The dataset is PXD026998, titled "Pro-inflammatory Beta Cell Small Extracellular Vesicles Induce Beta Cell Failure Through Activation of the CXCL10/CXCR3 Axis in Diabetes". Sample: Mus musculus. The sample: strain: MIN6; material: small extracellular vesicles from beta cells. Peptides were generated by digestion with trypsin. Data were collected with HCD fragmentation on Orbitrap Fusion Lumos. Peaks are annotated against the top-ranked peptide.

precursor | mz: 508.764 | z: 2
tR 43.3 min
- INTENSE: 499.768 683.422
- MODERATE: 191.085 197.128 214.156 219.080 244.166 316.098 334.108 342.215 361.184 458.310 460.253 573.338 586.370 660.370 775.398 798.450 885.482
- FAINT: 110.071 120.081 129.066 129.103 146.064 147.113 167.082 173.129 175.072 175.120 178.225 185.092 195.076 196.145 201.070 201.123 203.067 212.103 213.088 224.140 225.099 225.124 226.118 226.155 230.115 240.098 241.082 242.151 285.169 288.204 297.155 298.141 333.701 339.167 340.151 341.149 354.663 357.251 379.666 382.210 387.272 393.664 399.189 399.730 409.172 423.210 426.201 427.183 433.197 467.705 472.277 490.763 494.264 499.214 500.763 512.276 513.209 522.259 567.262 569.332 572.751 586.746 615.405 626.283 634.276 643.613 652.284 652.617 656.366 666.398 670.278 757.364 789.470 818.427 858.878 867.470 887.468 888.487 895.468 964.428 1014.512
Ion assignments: y1 +R = 175.12; y2 +L = 288.20; y3 +V = 387.27; y4 +A = 458.31; y5 +Q = 586.37; y6 +P = 683.42; y6²⁺ = 342.22; y7 +D = 798.45; y7²⁺ = 399.73; y8 +S = 885.48; b2 +MS = 219.08; b3 +D = 334.11; y6-NH3 = 666.40; y6-NH3²⁺ = 333.70; y8-H2O = 867.47; b2-H2O = 201.07; b3-H2O = 316.10; a2 = 191.09; SD-CO internal = 175.07; DP-CO internal = 185.09; SD internal = 203.07; DP internal = 213.09; PQ internal = 226.12; PQA internal = 297.16; DPQ internal = 341.15
First choice: MSDPQAVLR
Assignment confidence: very high, 99%
Modified residues: none
Intensity explained: 44%
Bond coverage: 8 of 8
From protein: Pigment epithelium-derived factor (SERPINF1, Q95121)
Location: 242-250
Taxon: Bos taurus
Neutral mass: 1015.513 Da
Termini: one end was not made by the enzyme
Order not shown by the fragments: none